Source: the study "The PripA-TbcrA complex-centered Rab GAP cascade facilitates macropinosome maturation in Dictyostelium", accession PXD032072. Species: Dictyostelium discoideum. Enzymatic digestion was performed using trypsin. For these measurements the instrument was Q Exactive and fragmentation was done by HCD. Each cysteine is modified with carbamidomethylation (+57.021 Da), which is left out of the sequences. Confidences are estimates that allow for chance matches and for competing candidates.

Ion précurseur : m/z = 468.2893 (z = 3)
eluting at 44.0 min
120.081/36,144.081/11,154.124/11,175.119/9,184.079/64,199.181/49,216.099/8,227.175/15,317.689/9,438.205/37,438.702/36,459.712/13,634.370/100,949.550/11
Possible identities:
* IIINTTIPFSKR (0.90)
Mods: none
Molecular formula: C65H111N17O17
Calculated monoisotopic mass: 1401.8344 Da
Precursor mass error: +8.3 ppm
Cleavages seen: 4 of 11
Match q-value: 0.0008
Neutral mass: 1401.846 Da
Fragment matches:
Imm-F	120.08
y1	175.12
a2	199.18
int(NT)	216.10
b2	227.18
y5^2	317.69
y5	634.37
y8	949.55